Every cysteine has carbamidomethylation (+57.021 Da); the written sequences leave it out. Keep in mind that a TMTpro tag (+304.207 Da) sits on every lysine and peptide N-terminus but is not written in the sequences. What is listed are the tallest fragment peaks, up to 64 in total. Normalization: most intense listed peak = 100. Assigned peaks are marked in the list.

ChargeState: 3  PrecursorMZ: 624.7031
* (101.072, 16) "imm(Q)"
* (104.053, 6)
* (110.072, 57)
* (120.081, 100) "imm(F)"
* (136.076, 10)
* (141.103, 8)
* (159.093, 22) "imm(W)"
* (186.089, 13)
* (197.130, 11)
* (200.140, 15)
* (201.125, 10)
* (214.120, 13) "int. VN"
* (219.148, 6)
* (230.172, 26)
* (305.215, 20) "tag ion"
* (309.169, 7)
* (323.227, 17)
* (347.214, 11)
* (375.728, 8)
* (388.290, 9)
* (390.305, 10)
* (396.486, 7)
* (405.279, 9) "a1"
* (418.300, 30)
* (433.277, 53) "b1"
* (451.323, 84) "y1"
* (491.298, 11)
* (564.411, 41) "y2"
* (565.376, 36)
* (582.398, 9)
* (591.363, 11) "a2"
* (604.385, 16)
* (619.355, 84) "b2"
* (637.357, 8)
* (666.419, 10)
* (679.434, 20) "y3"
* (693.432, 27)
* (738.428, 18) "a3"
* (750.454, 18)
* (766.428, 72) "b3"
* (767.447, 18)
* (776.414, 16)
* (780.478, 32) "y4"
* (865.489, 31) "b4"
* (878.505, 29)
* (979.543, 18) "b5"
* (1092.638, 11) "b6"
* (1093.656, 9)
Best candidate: QWFVNITDIK, probability 99%
Molecular formula: C76[13C]14H140N16[15N]4O22 | Theoretical neutral mass: 1871.0802 Da | Precursor error: +3.9 ppm | Backbone bonds with an ion: 9 of 9 | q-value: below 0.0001 | From protein: Isoleucine--tRNA ligase, mitochondrial (Iars2, Q8BIJ6) | Protein positions: 480-489 | Taxon: Mus musculus | Precursor neutral mass: 1871.087 Da

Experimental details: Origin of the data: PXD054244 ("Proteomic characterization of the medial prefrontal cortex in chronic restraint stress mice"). Taxon: Mus musculus. The sample: material: medial prefrontal cortex. The peptides come from proteins digested with trypsin. Data acquired on Orbitrap Fusion Lumos.